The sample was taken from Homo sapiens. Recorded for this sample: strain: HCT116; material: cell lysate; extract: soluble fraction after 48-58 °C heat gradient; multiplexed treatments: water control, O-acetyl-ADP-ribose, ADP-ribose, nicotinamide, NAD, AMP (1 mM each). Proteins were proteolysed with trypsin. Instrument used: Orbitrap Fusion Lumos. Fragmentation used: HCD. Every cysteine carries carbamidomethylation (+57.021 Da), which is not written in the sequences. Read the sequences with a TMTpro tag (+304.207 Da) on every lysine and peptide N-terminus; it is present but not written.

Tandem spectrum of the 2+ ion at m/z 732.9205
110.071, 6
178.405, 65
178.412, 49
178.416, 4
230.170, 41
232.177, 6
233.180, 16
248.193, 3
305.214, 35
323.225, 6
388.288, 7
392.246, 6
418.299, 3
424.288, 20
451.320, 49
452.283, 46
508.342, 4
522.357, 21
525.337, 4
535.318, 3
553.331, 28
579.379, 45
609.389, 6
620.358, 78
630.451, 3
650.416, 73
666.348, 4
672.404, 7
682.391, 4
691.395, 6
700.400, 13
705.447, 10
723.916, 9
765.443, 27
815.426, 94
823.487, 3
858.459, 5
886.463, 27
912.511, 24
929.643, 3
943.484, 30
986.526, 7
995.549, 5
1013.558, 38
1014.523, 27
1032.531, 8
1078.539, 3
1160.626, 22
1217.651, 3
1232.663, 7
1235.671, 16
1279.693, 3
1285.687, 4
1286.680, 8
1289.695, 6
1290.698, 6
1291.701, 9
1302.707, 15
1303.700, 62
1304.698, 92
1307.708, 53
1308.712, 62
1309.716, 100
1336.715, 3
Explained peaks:
305.214 tag ion
424.288 a1
451.320 y1
452.283 b1
522.357 y2
525.337 a2
535.318 b2-H2O
553.331 b2
579.379 y3
650.416 y4
672.404 a3
682.391 b3-H2O
700.400 b3
723.916 parent-H2O 2+
765.443 y5
815.426 b4
886.463 b5
912.511 y6
943.484 b6
986.526 a7
995.549 y7-H2O
1013.558 y7
1014.523 b7
ID: FTFDAGAK, probability 0.99
Chemical formula: C56[13C]14H107N11[15N]4O18
Intensity explained: 44%
Observed mass: 1463.826 Da
Stretches of unproven order: none